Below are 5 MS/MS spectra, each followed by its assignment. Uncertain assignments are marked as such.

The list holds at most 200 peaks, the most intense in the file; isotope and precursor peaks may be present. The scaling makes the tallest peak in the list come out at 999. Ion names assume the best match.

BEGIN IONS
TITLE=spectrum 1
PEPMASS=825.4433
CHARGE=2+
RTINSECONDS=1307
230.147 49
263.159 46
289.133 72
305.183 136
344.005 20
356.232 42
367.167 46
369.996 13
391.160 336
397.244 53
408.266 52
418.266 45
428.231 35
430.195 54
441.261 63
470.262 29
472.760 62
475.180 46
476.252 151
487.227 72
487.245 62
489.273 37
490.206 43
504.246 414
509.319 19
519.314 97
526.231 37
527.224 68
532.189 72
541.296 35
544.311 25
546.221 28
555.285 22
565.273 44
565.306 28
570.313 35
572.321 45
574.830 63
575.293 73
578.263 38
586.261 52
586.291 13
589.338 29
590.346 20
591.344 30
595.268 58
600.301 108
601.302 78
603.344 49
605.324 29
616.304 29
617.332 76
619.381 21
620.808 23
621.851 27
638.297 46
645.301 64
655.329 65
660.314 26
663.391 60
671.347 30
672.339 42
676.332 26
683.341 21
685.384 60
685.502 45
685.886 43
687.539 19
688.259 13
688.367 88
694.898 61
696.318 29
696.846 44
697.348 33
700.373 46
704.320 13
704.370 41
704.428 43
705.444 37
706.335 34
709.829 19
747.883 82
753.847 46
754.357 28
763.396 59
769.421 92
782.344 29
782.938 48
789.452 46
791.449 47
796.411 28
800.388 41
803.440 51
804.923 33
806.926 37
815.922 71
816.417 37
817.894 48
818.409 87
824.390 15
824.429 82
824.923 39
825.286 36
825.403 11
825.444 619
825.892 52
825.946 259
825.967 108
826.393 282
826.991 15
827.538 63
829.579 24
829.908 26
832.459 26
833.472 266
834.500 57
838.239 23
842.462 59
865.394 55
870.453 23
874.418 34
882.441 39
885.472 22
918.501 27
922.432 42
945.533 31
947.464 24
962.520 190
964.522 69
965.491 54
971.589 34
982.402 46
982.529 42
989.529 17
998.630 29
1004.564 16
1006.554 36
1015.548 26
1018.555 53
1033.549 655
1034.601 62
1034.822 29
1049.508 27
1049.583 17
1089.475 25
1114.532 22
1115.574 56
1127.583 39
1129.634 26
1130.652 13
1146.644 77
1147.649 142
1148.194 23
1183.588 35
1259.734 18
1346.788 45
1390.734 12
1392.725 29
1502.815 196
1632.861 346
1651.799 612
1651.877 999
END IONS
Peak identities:
305.183	y3
391.160	b3
418.266	y4
470.262	internal DQLL
472.760	y8-H2O++
476.252	a4
487.227	b4-NH3
504.246	b4
519.314	y5
565.306	y10-NH3++
589.338	a5
590.346	a5 iso1
600.301	b5-NH3
601.302	b5-NH3 iso1
617.332	b5
621.851	y11-NH3++
671.347	b6-NH3
685.384	y12-H2O++
685.886	y12-H2O++ iso1
688.367	b6
704.428	y6
800.388	b7-NH3
825.444	p++
825.946	p++ iso1
833.472	y7
962.520	y8
1015.548	y9-H2O
1033.549	y9
1114.532	b9-NH3
1146.644	y10
1259.734	y11
1502.815	y13
Putative peptide: FDQLLAEEK(+57.02)TISAK
Confidence: fair, 75%
Competing matches: another sequence or form [speculative, 25%]

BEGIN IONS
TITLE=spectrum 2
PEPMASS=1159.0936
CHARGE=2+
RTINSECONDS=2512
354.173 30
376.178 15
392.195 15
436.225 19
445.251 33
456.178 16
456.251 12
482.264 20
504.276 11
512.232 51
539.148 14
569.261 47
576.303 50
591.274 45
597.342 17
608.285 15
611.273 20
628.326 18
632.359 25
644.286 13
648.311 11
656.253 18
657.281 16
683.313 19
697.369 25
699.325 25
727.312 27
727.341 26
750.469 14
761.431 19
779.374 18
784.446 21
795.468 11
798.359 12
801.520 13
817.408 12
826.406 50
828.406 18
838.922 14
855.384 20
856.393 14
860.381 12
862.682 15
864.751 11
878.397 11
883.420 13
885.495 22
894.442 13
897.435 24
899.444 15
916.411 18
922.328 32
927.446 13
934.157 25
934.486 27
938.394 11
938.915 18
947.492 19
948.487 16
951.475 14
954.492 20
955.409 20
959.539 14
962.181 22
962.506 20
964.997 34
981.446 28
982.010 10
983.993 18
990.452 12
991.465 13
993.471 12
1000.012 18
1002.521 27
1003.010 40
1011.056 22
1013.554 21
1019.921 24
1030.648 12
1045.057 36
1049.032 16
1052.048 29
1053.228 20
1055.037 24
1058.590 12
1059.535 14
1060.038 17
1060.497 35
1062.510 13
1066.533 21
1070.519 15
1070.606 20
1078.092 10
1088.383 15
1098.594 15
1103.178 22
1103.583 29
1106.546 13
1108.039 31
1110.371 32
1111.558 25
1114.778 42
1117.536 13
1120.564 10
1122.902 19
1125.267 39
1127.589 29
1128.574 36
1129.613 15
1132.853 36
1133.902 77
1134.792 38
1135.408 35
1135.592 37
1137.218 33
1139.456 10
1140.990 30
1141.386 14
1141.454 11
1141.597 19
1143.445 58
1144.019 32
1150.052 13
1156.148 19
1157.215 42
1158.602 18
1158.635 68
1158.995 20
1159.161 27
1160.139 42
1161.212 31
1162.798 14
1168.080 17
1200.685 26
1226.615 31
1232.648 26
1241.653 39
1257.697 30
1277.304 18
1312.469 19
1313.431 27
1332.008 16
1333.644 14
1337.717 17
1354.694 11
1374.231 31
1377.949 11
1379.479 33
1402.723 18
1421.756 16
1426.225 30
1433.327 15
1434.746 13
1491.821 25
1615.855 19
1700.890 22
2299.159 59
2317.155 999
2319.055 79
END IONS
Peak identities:
376.178	y3
576.303	y5
727.312	b7
826.406	b8
897.435	b9
959.539	y9
1058.590	y10
1060.497	b10
1117.536	b11
1129.613	y11
1200.685	y12
1257.697	y13
1402.723	y14-H2O
Putative peptide: SINPDEAVAYGAAVQAAILSGD(+57.02)K
Confidence: speculative, 30%
Competing matches: SINPDEAVAYGAAVQAAILSGDK(+57.02) [speculative, 5%]; another sequence or form [fair, 65%]
Too few site-determining ions to place the modification firmly.

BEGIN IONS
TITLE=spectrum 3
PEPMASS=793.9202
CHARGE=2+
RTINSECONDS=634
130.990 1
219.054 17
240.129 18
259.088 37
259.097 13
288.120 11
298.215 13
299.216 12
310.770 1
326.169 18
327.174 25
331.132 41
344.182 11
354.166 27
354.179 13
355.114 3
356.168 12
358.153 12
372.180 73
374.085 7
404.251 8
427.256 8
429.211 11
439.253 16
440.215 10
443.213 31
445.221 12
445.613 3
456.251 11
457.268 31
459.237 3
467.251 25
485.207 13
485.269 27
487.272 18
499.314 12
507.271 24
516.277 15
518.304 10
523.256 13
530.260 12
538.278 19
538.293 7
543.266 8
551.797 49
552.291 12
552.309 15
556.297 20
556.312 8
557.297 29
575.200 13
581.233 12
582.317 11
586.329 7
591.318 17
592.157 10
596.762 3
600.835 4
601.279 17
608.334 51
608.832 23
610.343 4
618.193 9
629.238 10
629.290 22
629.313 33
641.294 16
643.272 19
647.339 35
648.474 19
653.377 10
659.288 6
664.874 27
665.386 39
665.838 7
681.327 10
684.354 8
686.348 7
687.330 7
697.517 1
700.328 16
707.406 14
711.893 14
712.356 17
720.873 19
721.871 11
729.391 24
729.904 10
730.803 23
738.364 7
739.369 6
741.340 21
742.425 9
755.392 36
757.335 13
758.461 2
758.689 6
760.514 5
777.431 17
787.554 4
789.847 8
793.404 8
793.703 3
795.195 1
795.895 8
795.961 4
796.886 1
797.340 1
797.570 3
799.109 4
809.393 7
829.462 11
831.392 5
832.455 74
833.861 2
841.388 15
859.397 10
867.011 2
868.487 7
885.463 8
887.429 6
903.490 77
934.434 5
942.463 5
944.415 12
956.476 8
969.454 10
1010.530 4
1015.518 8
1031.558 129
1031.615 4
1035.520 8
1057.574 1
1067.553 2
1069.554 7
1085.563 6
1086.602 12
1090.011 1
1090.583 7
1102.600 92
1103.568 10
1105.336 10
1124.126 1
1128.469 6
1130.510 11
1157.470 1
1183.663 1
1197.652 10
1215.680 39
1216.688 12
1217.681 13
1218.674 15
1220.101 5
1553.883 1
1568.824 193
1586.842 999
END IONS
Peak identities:
259.088	b2
298.215	internal ILA
344.182	a3
354.166	b3-H2O
372.180	b3
404.251	y3
427.256	internal EILA
429.211	internal K(+57.02)EN
457.268	a4
467.251	b4-H2O
485.269	b4
507.271	y8-H2O++
516.277	y8++
518.304	y4
538.278	b5-H2O
551.797	y9++
556.297	b5
608.334	y10++
608.832	y10++ iso1
629.313	y5-H2O
647.339	y5
664.874	y11++
684.354	b6
712.356	b12-NH3++
720.873	b12++
729.391	y12++
738.364	b7-NH3
739.369	b7-NH3 iso1
755.392	b7
832.455	y6
885.463	y7-H2O
903.490	y7
1031.558	y8
1069.554	b9
1085.563	y9-NH3
1102.600	y9
1197.652	y10-H2O
1215.680	y10
1216.688	y10 iso1
1217.681	y10 iso2
1218.674	y10 iso3
1586.842	p
Putative peptide: EEILAQAK(+57.02)ENEKK
Confidence: fair, 65%
Competing matches: another sequence or form [speculative, 35%]

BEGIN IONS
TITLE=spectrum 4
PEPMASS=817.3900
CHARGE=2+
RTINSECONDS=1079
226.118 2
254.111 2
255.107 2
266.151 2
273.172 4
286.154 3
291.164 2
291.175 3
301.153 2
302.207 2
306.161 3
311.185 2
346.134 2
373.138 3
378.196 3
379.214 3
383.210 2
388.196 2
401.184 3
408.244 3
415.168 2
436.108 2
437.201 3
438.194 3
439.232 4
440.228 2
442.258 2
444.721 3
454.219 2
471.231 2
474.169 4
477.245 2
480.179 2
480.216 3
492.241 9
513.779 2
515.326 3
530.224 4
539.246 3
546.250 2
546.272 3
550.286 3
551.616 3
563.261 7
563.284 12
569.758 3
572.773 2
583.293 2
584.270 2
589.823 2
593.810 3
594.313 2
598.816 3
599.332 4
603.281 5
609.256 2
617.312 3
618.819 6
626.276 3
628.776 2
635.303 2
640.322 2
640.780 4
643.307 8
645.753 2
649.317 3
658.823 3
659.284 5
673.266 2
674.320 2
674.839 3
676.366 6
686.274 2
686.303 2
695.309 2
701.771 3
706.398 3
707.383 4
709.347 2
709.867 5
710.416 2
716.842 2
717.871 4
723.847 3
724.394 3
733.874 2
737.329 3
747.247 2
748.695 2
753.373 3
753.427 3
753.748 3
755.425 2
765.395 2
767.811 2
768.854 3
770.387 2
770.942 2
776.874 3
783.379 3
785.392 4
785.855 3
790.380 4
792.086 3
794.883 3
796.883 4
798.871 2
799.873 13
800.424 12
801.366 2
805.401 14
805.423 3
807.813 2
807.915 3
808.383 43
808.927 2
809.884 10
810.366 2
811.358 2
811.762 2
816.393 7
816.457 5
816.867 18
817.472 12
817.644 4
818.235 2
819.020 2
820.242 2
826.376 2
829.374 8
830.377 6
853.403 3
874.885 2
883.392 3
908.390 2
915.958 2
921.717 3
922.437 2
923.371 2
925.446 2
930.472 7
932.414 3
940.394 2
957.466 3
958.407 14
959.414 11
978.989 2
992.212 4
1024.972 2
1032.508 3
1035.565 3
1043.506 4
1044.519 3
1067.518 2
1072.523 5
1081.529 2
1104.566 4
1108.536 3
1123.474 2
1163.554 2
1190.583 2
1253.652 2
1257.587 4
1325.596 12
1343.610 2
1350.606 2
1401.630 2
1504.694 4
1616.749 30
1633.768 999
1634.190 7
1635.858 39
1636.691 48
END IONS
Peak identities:
286.154	b2
291.164	y3
378.196	y4
401.184	b3
492.241	y5
530.224	b4
546.250	y6-NH3
563.261	b10-NH3++
563.284	y6
617.312	y12++
626.276	b5-NH3
643.307	b5
676.366	y7
805.401	y8
808.383	p-H2O++
811.358	b7-H2O
829.374	b7
830.377	b7 iso1
940.394	b8-H2O
958.407	b8
959.414	b8 iso1
1104.566	y11
1325.596	b12-H2O
1343.610	b12
1504.694	y14
1633.768	p
Putative peptide: ERDELADEIANSSGK
Confidence: tentative, 60%
Competing matches: another sequence or form [tentative, 40%]

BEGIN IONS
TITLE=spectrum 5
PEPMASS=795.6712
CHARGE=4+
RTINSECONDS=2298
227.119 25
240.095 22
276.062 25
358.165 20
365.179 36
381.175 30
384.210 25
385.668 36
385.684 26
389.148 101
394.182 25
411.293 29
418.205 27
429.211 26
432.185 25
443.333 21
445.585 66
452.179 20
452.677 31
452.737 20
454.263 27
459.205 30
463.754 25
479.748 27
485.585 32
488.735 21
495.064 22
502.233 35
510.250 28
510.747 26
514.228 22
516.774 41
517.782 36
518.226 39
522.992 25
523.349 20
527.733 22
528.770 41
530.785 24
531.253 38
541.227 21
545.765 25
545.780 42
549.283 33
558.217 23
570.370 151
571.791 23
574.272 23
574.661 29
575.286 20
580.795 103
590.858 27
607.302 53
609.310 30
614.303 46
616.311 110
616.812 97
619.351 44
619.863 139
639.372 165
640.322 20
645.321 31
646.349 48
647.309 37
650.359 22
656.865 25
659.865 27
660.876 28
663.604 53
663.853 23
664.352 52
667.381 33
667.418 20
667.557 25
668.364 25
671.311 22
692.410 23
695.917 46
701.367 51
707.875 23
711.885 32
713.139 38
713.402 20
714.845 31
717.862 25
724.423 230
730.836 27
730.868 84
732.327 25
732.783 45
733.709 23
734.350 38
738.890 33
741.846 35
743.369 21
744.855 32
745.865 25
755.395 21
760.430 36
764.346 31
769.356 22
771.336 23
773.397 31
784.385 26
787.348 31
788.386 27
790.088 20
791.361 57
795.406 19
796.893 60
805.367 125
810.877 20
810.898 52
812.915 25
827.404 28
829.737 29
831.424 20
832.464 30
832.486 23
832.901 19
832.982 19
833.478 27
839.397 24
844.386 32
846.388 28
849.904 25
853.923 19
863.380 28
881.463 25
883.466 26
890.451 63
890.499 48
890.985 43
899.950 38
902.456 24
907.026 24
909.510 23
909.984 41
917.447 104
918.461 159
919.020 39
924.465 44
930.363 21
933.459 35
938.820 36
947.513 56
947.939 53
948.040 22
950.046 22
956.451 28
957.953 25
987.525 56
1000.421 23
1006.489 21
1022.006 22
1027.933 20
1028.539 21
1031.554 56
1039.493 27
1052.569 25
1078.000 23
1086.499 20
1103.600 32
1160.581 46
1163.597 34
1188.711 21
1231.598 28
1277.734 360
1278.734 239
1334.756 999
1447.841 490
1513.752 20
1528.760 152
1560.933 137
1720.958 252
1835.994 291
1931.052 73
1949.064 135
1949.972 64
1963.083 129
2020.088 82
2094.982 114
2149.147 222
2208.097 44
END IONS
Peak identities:
389.148	internal LDC(+57.02)
394.182	b9-H2O++
445.585	y11+++
502.233	internal LDC(+57.02)I
570.370	y4
571.791	b12-H2O++
580.795	b12++
607.302	b13-H2O++
616.311	b13++
616.812	b13++ iso1
619.351	y10++
650.359	y16+++
663.853	b14-H2O++
664.352	b14-NH3++
667.381	y5-H2O
668.364	y5-NH3
724.423	y12++
787.348	b9-H2O
805.367	b9
909.984	y15-NH3++
918.461	b10
1031.554	b11
1160.581	b12
1231.598	b13
1334.756	y11
1447.841	y12
1560.933	y13
1720.958	y14
1835.994	y15
1931.052	y16-H2O
1949.064	y16
2020.088	y17
2149.147	y18
Putative peptide: KDGSASGTTLLEALDC(+57.02)ILPPTRPTDK(+57.02)PLR
Confidence: speculative, 35%
Competing matches: another sequence or form [fair, 65%]

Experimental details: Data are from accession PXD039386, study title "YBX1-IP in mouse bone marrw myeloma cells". Derived from Mus musculus. The sample: material: bone marrow myeloma cells; treatment: immunoprecipitation with anti-YBX1 antibody; extract: YBX1 immunoprecipitate, in-gel trypsin digest. The proteins were cleaved with trypsin. Instrument and fragmentation method: Q Exactive HF, CID.